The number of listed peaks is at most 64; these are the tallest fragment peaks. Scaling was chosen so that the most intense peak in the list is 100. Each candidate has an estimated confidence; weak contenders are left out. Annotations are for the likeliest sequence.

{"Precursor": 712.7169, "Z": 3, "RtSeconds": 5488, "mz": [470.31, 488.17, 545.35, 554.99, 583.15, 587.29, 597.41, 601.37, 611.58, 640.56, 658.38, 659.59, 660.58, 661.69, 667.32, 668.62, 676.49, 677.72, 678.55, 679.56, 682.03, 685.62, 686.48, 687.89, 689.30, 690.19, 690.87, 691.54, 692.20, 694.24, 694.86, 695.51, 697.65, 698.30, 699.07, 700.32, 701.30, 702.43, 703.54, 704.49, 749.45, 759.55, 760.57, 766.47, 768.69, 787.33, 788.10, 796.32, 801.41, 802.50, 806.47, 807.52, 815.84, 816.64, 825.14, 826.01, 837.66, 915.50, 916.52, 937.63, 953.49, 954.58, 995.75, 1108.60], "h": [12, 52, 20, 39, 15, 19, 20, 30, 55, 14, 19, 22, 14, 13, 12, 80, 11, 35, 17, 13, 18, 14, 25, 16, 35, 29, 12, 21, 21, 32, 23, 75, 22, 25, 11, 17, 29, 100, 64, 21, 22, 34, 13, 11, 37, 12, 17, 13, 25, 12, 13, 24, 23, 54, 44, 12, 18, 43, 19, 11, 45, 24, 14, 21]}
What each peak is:
mz,ion
488.17,y(4)
601.37,y(5)
702.43,y(6)
801.41,y(7)
915.50,y(8)
694.24,y(12) 2+
749.45,b(7)
1108.60,b(10)
554.99,b(10) 2+
611.58,b(11) 2+
668.62,b(12) 2+
768.69,b(14) 2+
825.14,b(15) 2+
995.75,b(18) 2+
759.55,b(14)-H2O 2+
802.50,y(7) 13C
916.52,y(8) 13C
Putative peptide: (+57.02)-GIDIHGVPYVINVTLPDEK (0.25); alternatively GIDIH(+57.02)GVPYVINVTLPDEK (0.10)
Localization is not certain.
Neutral mass: 2135.129 Da

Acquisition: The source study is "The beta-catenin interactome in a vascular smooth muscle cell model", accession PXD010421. This one is from Rattus norvegicus. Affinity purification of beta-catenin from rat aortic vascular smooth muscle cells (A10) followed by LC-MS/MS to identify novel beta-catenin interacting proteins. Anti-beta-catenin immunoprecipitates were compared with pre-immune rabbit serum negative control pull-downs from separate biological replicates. Experimental condition: strain: A10 (ATCC CRL-1476); material: aortic vascular smooth muscle cells; medium: high glucose DMEM with 10% fetal bovine serum; treatment: anti-beta-catenin antibody pull-down; extract: immunoprecipitate eluate. Digestion protease: trypsin. MS/MS on LTQ Orbitrap Elite, fragmentation by CID. Fragment masses are of low resolution, good to about 0.5 m/z.